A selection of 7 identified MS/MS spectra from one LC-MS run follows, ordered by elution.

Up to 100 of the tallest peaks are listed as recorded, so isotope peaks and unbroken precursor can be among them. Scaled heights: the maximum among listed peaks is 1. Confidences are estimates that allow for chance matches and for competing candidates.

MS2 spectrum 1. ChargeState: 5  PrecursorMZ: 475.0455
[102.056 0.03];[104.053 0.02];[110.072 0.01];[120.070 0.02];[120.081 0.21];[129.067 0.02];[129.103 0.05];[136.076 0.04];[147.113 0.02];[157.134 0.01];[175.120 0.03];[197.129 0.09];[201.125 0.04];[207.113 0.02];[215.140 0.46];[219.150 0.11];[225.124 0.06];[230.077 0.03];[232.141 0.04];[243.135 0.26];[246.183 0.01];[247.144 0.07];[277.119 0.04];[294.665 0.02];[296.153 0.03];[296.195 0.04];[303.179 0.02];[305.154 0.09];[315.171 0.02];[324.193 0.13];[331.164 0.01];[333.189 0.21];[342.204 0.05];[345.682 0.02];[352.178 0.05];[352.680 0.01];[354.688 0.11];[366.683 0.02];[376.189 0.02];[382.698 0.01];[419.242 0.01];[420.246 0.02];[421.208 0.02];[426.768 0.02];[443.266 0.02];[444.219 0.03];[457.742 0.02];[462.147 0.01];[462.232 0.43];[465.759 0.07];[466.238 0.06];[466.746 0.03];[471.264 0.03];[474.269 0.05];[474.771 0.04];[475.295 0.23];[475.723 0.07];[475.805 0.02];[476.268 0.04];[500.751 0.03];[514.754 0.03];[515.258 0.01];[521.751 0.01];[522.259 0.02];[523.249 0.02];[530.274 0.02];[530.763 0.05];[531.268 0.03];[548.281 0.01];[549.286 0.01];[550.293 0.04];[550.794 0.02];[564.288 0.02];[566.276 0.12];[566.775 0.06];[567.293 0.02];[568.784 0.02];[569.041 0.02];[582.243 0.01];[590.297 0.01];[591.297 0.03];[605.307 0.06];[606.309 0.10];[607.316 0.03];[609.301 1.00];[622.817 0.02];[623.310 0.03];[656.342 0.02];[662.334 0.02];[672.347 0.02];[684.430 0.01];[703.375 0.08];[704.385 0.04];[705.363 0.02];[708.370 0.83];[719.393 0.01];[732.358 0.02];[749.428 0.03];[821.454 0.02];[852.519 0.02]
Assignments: 102.056 (imm. E), 129.103 (a2), 175.120 (y1), 294.665 (y4^2), 303.179 (y2), 352.178 (y5^2), 352.680 (y5^2 M+1), 466.238 (y7^2), 514.754 (b9^2), 515.258 (b9^2 M+1), 521.751 (y8-H2O^2), 530.763 (y8^2), 531.268 (y8^2 M+1), 564.288 (b10^2), 566.276 (y9^2), 566.775 (y9^2 M+1), 622.817 (y10^2), 656.342 (b6), 672.347 (y11^2)
Proposed sequence: VGDRVEKDEVIAEIDDREQR
Estimated confidence: 0.90
Modifications: none
Chemical formula: C97H163N31O38
Calculated mass: 2370.1775 Da
Error: +5.7 ppm
Intensity explained: 10%
Protein's organism: Nitratidesulfovibrio vulgaris
Neutral mass: 2370.191 Da
Another precursor seems to contribute: EIVFETGR [z=2] - 232.141 (y2), 243.135 (b2), 333.189 (y3), 342.204 (b3), 462.232 (y4), 609.301 (y5), 708.370 (y6), 821.454 (y7)

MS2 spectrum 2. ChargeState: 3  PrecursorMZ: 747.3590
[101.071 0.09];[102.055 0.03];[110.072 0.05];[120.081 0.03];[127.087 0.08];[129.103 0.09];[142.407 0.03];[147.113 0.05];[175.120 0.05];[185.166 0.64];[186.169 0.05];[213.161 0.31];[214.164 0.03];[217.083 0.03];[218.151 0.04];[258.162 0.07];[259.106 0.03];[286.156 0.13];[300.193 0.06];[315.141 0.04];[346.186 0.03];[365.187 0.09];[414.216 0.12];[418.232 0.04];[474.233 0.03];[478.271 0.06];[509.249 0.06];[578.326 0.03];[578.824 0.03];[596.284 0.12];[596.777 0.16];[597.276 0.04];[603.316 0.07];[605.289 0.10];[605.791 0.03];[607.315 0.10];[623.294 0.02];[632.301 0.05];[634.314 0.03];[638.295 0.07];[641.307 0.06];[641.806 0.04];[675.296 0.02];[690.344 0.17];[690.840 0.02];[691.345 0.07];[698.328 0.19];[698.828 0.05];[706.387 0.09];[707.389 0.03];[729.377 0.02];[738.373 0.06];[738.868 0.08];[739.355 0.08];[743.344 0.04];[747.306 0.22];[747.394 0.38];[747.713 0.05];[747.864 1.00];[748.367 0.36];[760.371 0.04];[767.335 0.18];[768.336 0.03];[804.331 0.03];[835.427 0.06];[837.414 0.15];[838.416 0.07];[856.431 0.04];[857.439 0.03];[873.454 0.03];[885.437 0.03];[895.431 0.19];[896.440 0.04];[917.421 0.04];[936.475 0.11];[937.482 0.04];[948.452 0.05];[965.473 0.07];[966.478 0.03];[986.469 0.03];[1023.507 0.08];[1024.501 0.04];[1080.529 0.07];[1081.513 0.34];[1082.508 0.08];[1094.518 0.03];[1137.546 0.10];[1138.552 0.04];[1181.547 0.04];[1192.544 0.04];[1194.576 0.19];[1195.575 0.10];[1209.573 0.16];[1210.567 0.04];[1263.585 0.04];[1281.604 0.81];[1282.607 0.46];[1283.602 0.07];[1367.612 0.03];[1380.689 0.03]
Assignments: 101.071 (a1), 102.055 (imm. E), 120.081 (imm. F), 129.103 (y1-H2O), 147.113 (y1), 218.151 (y2), 315.141 (b6-H2O^2), 418.232 (y4), 474.233 (y9-H2O^2), 603.316 (y6), 638.295 (b12^2), 690.344 (y7), 691.345 (y7 M+1), 743.344 (b7-NH3), 760.371 (b7), 837.414 (y8), 838.416 (y8 M+1), 856.431 (b8-NH3), 857.439 (b8-NH3 M+1), 873.454 (b8), 948.452 (y9-NH3), 965.473 (y9), 966.478 (y9 M+1), 1094.518 (y10), 1181.547 (y11), 1367.612 (y13)
Proposed sequence: QDKM[Oxidation]AGLLGESEQFSGQAEAK
Estimated confidence: 0.99
Modifications: oxidation on M4
Chemical formula: C93H150N26O36S
Calculated mass: 2239.0427 Da
Error: +5.6 ppm
Intensity explained: 14%
Protein's organism: Nitratidesulfovibrio vulgaris
Neutral mass: 2239.055 Da
Another precursor seems to contribute: IVSGGGSTEVELSMK [z=2] - 213.161 (b2), 300.193 (b3), 365.187 (y3), 478.271 (y4), 607.315 (y5), 706.387 (y6), 835.427 (y7), 936.475 (y8), 1023.507 (y9), 1080.529 (y10), 1137.546 (y11), 1194.576 (y12), 1281.604 (y13)

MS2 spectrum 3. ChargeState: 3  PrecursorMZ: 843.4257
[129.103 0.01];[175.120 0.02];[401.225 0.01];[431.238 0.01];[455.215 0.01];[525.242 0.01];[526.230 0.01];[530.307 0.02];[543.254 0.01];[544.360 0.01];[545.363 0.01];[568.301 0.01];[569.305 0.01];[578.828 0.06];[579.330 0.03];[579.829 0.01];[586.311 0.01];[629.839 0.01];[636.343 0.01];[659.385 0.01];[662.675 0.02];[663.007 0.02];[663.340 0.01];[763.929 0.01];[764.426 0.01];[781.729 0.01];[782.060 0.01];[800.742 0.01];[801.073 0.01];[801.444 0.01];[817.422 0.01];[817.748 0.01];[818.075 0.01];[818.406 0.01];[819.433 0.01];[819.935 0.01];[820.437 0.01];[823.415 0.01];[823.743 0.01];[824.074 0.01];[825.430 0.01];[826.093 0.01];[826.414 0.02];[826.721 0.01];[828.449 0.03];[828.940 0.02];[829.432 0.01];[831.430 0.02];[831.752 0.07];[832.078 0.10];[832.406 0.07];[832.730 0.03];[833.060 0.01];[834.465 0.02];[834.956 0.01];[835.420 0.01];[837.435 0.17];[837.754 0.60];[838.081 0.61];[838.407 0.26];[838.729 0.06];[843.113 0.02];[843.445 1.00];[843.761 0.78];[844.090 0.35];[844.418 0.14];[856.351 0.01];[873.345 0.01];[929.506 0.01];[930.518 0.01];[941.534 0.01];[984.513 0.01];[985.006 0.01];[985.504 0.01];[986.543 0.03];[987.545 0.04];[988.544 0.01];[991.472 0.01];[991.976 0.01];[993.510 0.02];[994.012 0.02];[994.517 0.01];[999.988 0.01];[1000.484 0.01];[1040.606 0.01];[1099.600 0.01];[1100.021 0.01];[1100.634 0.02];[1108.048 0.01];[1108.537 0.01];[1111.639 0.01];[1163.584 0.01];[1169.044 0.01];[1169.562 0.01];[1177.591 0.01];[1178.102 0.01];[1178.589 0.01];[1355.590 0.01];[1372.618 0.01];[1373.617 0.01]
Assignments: 175.120 (y1), 401.225 (y6^2), 525.242 (b5-H2O), 526.230 (b5-NH3), 530.307 (y4), 543.254 (b5), 578.828 (y9^2), 579.330 (y9^2 M+1), 579.829 (y9^2 M+2), 636.343 (y10^2), 763.929 (y12^2), 764.426 (y12^2 M+1), 781.729 (y19^3), 782.060 (y19^3 M+1), 800.742 (y20^3), 801.073 (y20^3 M+1), 801.444 (y6), 828.449 (y13^2), 837.754 (p-NH3^3), 838.081 (p-NH3^3 M+1), 856.351 (b8-NH3), 984.513 (y16-H2O^2), 985.006 (y16-NH3^2), 985.504 (y16-NH3^2 M+1), 991.472 (b17-NH3^2), 991.976 (b17-NH3^2 M+1), 993.510 (y16^2), 994.012 (y16^2 M+1), 994.517 (y16^2 M+2), 999.988 (b17^2), 1000.484 (b17^2 M+1), 1108.048 (y18^2), 1163.584 (y19-NH3^2), 1177.591 (b20^2), 1178.102 (b20^2 M+1), 1355.590 (b12-NH3), 1372.618 (b12), 1373.617 (b12 M+1)
Proposed sequence: QGKNDQSDEVRDLLERDNQLR
Estimated confidence: 0.90
Modifications: none
Chemical formula: C101H170N36O40
Calculated mass: 2527.2375 Da
Error: +7.0 ppm
Intensity explained: 32%
Protein's organism: Nitratidesulfovibrio vulgaris
Neutral mass: 2527.255 Da

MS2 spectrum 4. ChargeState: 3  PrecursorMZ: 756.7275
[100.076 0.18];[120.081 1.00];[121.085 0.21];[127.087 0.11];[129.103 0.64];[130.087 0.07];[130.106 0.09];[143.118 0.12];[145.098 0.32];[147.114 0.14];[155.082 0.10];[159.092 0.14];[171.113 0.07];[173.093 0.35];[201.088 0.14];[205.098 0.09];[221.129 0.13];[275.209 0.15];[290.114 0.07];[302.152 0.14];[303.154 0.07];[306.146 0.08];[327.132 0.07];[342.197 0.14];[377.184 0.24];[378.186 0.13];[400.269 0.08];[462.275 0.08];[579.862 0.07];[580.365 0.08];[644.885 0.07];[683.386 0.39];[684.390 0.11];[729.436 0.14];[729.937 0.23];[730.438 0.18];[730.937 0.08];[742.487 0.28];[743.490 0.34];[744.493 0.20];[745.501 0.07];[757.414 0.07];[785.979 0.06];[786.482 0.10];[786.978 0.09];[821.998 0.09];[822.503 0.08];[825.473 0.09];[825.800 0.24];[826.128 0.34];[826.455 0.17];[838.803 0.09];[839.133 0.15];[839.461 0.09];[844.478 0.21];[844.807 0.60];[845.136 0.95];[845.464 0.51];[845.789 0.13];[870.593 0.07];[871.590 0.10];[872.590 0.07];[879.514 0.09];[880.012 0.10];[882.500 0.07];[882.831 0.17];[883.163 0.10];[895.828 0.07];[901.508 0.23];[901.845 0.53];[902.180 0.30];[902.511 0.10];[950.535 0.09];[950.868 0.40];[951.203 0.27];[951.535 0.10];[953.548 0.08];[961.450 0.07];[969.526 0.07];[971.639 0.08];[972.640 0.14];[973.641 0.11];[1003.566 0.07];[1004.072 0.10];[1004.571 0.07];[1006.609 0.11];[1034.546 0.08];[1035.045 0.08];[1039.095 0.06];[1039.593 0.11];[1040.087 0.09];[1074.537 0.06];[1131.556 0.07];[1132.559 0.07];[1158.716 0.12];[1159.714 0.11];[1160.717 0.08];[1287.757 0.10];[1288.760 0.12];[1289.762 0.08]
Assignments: 173.093 (a2), 201.088 (b2), 342.197 (y6^2), 400.269 (y3), 683.386 (y6), 684.390 (y6 M+1), 1006.609 (y9), 1034.546 (y18^2), 1035.045 (y18^2 M+1)
Proposed sequence: AEMMDLLYHSAPLLPADKPR
Estimated confidence: 0.90
Modifications: none
Chemical formula: C101H162N26O29S2
Calculated mass: 2267.1442 Da
Error: +7.2 ppm
Intensity explained: 9%
Protein's organism: Nitratidesulfovibrio vulgaris
Neutral mass: 2267.161 Da

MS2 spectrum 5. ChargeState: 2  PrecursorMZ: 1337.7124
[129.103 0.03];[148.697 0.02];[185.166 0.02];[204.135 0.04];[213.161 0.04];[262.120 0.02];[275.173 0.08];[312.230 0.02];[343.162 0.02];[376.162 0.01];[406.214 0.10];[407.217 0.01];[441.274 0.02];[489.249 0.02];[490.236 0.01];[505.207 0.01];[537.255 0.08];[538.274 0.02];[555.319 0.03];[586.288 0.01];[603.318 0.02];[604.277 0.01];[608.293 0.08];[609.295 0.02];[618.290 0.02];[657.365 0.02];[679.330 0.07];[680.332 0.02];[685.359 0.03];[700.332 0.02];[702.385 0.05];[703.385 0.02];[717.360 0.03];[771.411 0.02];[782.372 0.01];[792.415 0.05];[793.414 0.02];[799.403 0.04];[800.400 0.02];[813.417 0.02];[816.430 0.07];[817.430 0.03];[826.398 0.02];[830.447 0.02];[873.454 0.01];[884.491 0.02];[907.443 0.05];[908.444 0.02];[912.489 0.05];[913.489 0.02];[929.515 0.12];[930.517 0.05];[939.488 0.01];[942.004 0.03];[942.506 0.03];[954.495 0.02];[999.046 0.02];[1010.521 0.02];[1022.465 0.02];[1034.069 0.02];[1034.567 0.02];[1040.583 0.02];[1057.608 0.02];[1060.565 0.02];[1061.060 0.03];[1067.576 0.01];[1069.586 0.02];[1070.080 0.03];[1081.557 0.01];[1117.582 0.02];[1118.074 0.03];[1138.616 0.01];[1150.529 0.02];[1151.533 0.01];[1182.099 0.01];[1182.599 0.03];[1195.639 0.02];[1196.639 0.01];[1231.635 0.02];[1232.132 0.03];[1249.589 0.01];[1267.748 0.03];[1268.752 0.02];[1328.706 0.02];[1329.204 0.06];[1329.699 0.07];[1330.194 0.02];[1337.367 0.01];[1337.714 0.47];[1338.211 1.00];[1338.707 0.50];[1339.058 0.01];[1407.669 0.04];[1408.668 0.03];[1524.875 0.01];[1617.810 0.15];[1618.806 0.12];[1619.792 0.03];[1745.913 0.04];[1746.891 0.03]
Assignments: 129.103 (y1-H2O), 185.166 (a2), 204.135 (y2), 213.161 (b2), 262.120 (int NF), 275.173 (y3), 312.230 (b3), 343.162 (int VEN), 376.162 (int NFN), 406.214 (y4), 407.217 (y4 M+1), 441.274 (b4), 489.249 (int NFNI), 490.236 (int VENF), 505.207 (int ENFN), 537.255 (y5), 555.319 (b5), 608.293 (y6), 609.295 (y6 M+1), 679.330 (y7), 680.332 (y7 M+1), 685.359 (b6-NH3), 702.385 (b6), 703.385 (b6 M+1), 792.415 (y8), 793.414 (y8 M+1), 799.403 (b7-NH3), 800.400 (b7-NH3 M+1), 816.430 (b7), 817.430 (b7 M+1), 873.454 (y17^2), 884.491 (b16^2), 907.443 (y9), 908.444 (y9 M+1), 912.489 (b8-NH3), 913.489 (b8-NH3 M+1), 929.515 (b8), 930.517 (b8 M+1), 942.004 (b17^2), 942.506 (b17^2 M+1), 1022.465 (y10), 1034.069 (b19^2), 1034.567 (b19^2 M+1), 1040.583 (b9-NH3), 1057.608 (b9), 1069.586 (b20^2), 1070.080 (b20^2 M+1), 1117.582 (y21^2), 1118.074 (y21^2 M+1), 1150.529 (y11), 1151.533 (y11 M+1), 1182.099 (y22^2), 1182.599 (y22^2 M+1), 1231.635 (y23^2), 1232.132 (y23^2 M+1), 1249.589 (y12), 1267.748 (b11), 1268.752 (b11 M+1), 1328.706 (p-H2O^2), 1329.204 (p-NH3^2), 1329.699 (p-NH3^2 M+1), 1330.194 (p-NH3^2 M+2), 1337.714 (p^2), 1338.211 (p^2 M+1), 1338.707 (p^2 M+2), 1407.669 (y14), 1408.668 (y14 M+1), 1524.875 (b14), 1617.810 (y16), 1618.806 (y16 M+1), 1745.913 (y17)
Proposed sequence: VLVENFNIKPIGTVQDDIAAMMAGK
Estimated confidence: 0.99
Modifications: none
Chemical formula: C118H196N30O36S2
Calculated mass: 2673.3870 Da
Error: +8.7 ppm
Intensity explained: 89%
Protein's organism: Nitratidesulfovibrio vulgaris
Neutral mass: 2673.410 Da

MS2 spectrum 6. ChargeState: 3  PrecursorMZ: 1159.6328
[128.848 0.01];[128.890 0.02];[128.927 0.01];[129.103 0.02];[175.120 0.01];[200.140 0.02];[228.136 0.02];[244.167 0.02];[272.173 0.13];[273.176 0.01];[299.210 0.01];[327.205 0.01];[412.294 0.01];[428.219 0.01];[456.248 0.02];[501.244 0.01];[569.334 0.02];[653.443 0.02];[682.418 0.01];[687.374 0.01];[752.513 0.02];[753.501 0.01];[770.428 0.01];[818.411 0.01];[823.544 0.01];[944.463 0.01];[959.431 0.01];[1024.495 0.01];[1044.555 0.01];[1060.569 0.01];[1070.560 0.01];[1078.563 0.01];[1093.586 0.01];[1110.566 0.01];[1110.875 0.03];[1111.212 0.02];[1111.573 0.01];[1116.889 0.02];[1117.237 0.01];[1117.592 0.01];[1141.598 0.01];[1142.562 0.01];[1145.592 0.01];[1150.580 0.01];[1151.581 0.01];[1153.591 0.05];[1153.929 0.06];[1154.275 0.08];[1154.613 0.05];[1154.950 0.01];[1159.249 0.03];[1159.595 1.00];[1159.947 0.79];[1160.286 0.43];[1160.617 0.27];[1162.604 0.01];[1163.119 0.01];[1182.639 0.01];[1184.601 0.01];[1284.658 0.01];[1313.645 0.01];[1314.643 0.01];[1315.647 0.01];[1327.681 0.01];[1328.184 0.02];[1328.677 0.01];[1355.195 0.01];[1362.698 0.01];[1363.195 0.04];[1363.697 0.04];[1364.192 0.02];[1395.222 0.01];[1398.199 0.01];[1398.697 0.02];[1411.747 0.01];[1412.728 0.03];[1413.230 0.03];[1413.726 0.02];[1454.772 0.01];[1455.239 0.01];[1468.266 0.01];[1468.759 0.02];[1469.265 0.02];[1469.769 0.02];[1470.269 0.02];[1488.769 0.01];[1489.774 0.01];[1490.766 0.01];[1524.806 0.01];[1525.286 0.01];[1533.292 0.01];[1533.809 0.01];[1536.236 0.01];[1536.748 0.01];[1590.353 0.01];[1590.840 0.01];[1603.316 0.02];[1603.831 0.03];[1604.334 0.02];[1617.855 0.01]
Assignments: 129.103 (y1-H2O), 200.140 (b2), 244.167 (y2), 299.210 (b3), 412.294 (b4), 428.219 (int QALD), 653.443 (b6), 752.513 (b7), 770.428 (y13^2), 823.544 (b8), 1110.566 (b22-NH3^2), 1153.591 (y21-H2O^2), 1162.604 (y21^2), 1327.681 (y24^2), 1328.184 (y24^2 M+1), 1328.677 (y24^2 M+2), 1363.195 (y25^2), 1363.697 (y25^2 M+1), 1364.192 (y25^2 M+2), 1412.728 (y26^2), 1413.230 (y26^2 M+1), 1413.726 (y26^2 M+2), 1533.292 (y28^2)
Proposed sequence: KAVLQLVASNEGKGQALDDVAEEIENILREPK
Estimated confidence: 0.99
Modifications: none
Chemical formula: C150H254N42O52
Calculated mass: 3475.8522 Da
Error: +7.0 ppm
Intensity explained: 11%
Protein's organism: Nitratidesulfovibrio vulgaris
Neutral mass: 3475.877 Da
Another precursor seems to contribute: NIVELLAEEVNKAGGINGNKVELIVEDDGGDPR [z=3] - 175.120 (y1), 228.136 (b2), 272.173 (y2), 327.205 (b3), 456.248 (b4), 501.244 (y5), 569.334 (b5), 682.418 (b6)

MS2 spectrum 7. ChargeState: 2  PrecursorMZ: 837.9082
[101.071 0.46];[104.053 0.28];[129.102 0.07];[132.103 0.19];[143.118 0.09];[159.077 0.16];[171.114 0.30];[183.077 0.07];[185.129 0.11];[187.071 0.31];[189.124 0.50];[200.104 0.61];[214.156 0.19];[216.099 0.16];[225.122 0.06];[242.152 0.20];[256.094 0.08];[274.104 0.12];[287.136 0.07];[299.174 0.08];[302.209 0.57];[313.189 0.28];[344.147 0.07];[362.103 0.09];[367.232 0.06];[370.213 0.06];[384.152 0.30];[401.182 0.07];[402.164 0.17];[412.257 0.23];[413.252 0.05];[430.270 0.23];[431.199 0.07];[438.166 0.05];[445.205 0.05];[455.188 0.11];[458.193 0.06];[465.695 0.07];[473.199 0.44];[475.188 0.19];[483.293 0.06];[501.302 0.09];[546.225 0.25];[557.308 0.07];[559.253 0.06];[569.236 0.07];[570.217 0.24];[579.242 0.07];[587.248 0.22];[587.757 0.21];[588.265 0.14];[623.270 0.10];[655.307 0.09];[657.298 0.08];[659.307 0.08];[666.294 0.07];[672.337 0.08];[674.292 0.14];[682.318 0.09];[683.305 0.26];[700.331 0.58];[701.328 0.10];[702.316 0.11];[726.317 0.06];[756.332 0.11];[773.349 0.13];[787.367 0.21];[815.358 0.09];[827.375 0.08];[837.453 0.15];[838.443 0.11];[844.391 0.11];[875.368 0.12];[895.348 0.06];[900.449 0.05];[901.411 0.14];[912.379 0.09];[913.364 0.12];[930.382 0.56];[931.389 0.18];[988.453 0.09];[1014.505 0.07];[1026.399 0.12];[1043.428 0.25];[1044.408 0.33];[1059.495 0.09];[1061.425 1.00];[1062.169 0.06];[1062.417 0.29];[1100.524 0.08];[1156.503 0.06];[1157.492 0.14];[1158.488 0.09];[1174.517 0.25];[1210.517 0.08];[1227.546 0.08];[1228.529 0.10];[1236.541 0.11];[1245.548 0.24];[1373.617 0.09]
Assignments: 101.071 (imm. Q), 104.053 (imm. M), 132.103 (y1), 159.077 (a2), 171.114 (y2-H2O), 185.129 (int LA), 187.071 (b2), 189.124 (y2), 200.104 (int QA), 214.156 (int QL-CO), 216.099 (int SQ), 242.152 (int QL), 256.094 (b3-H2O), 274.104 (b3), 287.136 (int ASQ), 299.174 (int ANI), 302.209 (y3), 313.189 (int LAQ), 344.147 (int IDD), 362.103 (int DDM), 370.213 (int AQLG), 384.152 (b4-H2O), 401.182 (int SQAN), 402.164 (b4), 412.257 (y4-H2O), 430.270 (y4), 431.199 (int DMLA), 445.205 (a5), 455.188 (b5-H2O), 458.193 (int NIDD), 473.199 (b5), 475.188 (int IDDM), 501.302 (y5), 559.253 (a6), 569.236 (b6-H2O), 570.217 (b6-NH3), 587.248 (b6), 672.337 (a7), 682.318 (b7-H2O), 683.305 (b7-NH3), 700.331 (b7), 701.328 (b7 M+1), 787.367 (a8), 815.358 (b8), 912.379 (b9-H2O), 913.364 (b9-NH3), 930.382 (b9), 931.389 (b9 M+1), 1044.408 (b10-NH3), 1061.425 (b10), 1156.503 (b11-H2O), 1157.492 (b11-NH3), 1158.488 (b11-NH3 M+1), 1174.517 (b11), 1227.546 (b12-H2O), 1228.529 (b12-NH3), 1245.548 (b12), 1373.617 (b13)
Proposed sequence: DASQANIDDMLAQLGL
Estimated confidence: 0.99
Modifications: none
Chemical formula: C69H115N19O27S
Calculated mass: 1673.7931 Da
Error: +5.2 ppm
Intensity explained: 74%
Protein's organism: Nitratidesulfovibrio vulgaris
Neutral mass: 1673.802 Da

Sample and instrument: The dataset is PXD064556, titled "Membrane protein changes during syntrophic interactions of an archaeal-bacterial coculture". Species in the dataset: Nitratidesulfovibrio vulgaris str. Hildenborough and Methanococcus maripaludis S2. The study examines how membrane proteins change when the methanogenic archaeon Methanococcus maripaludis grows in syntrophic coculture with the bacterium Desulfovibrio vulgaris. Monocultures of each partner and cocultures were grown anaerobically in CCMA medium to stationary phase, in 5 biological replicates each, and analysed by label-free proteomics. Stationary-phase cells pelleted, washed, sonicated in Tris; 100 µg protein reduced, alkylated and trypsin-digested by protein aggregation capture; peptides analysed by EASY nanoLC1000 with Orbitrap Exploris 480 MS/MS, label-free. Recorded for this sample: material: whole cells; medium: CCMA medium, anaerobic, 37 °C; time: stationary phase. The protein sample was treated with trypsin for digestion. Instrument: Orbitrap Exploris 480 (fragmentation by HCD).